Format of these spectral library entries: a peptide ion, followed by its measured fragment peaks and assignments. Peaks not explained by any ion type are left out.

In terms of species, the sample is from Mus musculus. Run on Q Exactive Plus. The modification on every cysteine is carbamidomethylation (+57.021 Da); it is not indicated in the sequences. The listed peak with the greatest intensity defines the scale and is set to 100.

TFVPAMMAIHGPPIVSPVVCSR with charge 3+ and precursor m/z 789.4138
169.097	8	int(PA)
169.133	4	int(VP-CO)
175.119	4	y1
197.128	3	int(VP)
221.128	88	a2
249.123	100	b2
300.137	6	int(PAM)
334.123	2	int(AMM)
348.191	10	b3
359.188	9	y6²⁺
402.704	3	y7²⁺
422.179	3	y3
431.176	4	int(PAMM)
502.212	16	int(PAMMA)
521.249	6	y4
605.832	8	y11²⁺
615.297	10	int(PAMMAI)
620.315	3	y5
673.681	2	y19³⁺
674.017	3	y19³⁺+i
702.873	14	y13²⁺
717.369	21	y6
759.420	3	y14²⁺
794.934	3	y15²⁺
804.401	21	y7
860.454	5	y16²⁺
903.469	12	y8
925.972	8	y17²⁺
961.492	7	y18²⁺
1001.014	2	y19-H2O²⁺
1010.019	66	y19²⁺
1016.552	2	y9
1059.553	7	y20²⁺
1113.605	8	y10
1210.659	34	y11
1267.680	43	y12
1404.740	23	y13
1517.831	4	y14
Probability: 0.99

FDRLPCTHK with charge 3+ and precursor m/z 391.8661
84.081	22	immonium K-NH3
86.097	22	immonium L/I
110.071	17	immonium H
120.081	100	immonium F
129.102	29	y1-H2O
130.086	9	y1-NH3
147.112	13	y1
210.105	3	b3²⁺
235.105	2	a2
239.113	4	int(TH)
266.160	3	y2-H2O
272.134	2	int(DR)
284.171	5	y2
315.172	2	b5²⁺
321.656	2	y5²⁺
385.218	7	y3
419.202	10	b3
447.240	4	y7-H2O²⁺
456.246	9	y7²⁺
504.284	2	a4
504.754	11	y8-H2O²⁺
513.760	38	y8²⁺
527.236	2	y4-H2O
532.287	9	b4
545.249	5	y4
642.300	8	y5
Probability: 0.99

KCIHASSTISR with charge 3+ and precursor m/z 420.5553
110.071	83	immonium H
112.087	16	immonium R-NH3
159.076	14	int(AS)
175.119	41	y1
261.627	60	b4-NH3²⁺
262.150	29	y2
270.140	75	b4²⁺
272.105	9	b2-NH3
273.155	10	y5-H2O²⁺
297.146	12	b5-NH3²⁺
305.659	14	b5²⁺
340.664	16	b6-NH3²⁺
375.233	32	y3
402.216	13	b3
411.182	19	int(CIH)
414.553	9	prec-H2O³⁺
414.880	25	prec-NH3³⁺
429.723	35	y8²⁺
476.282	36	y4
499.752	11	b9²⁺
539.276	32	b4
557.278	12	y10-H2O²⁺
563.313	69	y5
566.280	30	y10²⁺
632.336	13	y6-H2O
650.344	100	y6
721.380	48	y7
858.436	17	y8
Probability: 0.99

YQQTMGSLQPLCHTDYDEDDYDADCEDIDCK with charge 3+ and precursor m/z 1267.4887
275.102	28	b2-NH3
292.128	100	b2
307.142	95	y2
420.186	30	b3
422.169	42	y3
503.222	20	b4-H2O
521.235	23	b4
535.253	34	y4
536.264	9	y4+i
634.266	10	b5-H2O
650.276	23	y5
724.309	12	int(PLCHTD)
779.321	12	y6
891.401	10	b8-H2O
909.410	9	b8
939.350	37	y7
1019.455	11	b9-H2O
1125.413	43	y9
1240.440	31	y10
1382.496	50	y22²⁺
1403.512	36	y11
1404.498	17	y11+i
1438.015	13	y23-NH3²⁺
1518.533	22	y12
1566.580	10	y26-NH3²⁺
1575.098	12	y26²⁺
1575.601	30	y26²⁺+i
1633.546	13	y13
1640.607	13	y27²⁺
1691.141	15	y28²⁺
1746.658	25	y29-NH3²⁺
1762.589	17	y14
1877.643	12	y15
2040.707	14	y16
2256.772	11	y18
Probability: 0.99

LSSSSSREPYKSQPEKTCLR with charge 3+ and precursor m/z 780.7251
173.128	8	a2
175.118	11	y1
201.122	8	b2
216.097	5	int(SQ)
270.144	6	b3-H2O
452.237	26	y7²⁺
507.262	4	y8-H2O²⁺
507.757	9	y8-NH3²⁺
549.281	9	y4
559.781	9	y9²⁺
623.830	8	y10²⁺
655.319	12	b12²⁺
677.373	11	y5
705.353	6	b7
710.345	10	b13-H2O²⁺
719.351	24	b13²⁺
743.026	7	y19³⁺
753.893	5	y12²⁺
754.395	5	y12²⁺+i
774.721	17	prec-H2O³⁺
775.051	33	prec-NH3³⁺
806.412	8	y6
834.390	14	b8
886.447	4	y7-NH3
903.468	100	y7
983.490	4	y16²⁺
1031.519	11	y8
1066.518	4	a10
1070.523	16	y18²⁺
1083.537	4	b19²⁺
1094.507	17	b10
1105.532	5	y19-NH3²⁺
1114.042	14	y19²⁺
1118.559	19	y9
1222.606	18	b11
1309.642	5	b12
1437.691	8	b13
Probability: 0.99